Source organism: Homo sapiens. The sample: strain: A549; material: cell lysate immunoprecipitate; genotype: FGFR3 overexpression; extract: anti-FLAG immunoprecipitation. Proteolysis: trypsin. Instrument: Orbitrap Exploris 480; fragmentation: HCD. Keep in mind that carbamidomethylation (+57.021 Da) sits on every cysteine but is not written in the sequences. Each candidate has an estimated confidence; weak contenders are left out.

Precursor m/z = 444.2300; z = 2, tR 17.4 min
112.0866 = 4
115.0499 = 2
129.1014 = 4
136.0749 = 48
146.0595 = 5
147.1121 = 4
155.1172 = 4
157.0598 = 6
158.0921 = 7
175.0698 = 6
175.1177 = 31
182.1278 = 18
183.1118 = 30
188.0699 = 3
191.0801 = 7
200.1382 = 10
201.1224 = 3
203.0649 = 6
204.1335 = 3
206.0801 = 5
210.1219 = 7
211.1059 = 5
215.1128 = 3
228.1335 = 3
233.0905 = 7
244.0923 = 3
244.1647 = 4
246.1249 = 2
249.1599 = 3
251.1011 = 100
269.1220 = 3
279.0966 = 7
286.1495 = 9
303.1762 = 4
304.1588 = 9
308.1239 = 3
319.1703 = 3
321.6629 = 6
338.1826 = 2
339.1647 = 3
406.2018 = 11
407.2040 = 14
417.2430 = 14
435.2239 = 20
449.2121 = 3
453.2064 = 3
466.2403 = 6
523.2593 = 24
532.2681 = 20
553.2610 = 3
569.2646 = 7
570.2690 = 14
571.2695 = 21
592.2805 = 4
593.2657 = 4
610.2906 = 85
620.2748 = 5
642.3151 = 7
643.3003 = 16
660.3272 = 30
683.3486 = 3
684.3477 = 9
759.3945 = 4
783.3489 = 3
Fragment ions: 112.0866 [imm(R-NH3)], 158.0921 [y(1)-NH3+], 175.1177 [y(1)+], 200.1382 [a(2)+], 210.1219 [b(2)-H2O+], 211.1059 [b(2)-NH3+], 228.1335 [b(2)+], 286.1495 [y(2)-H2O+], 304.1588 [y(2)+], 321.6629 [y(5)-H2O++], 338.1826 [b(3)-H2O+], 339.1647 [b(3)-NH3+], 417.2430 [y(3)+], 435.2239 [precursor-H2O++], 453.2064 [b(4)-H2O+], 532.2681 [y(4)+], 642.3151 [y(5)-H2O+], 643.3003 [y(5)-NH3+], 660.3272 [y(5)+], 759.3945 [y(6)+]
Proposed peptide: QVQDLER (prob. 0.99)
Modified residues: none
Mass error: -6.1 ppm
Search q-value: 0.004
From protein: Regulator of nonsense transcripts 2 (UPF2, Q9HAU5)
Position in protein: 999-1005
Measured neutral mass: 886.445 Da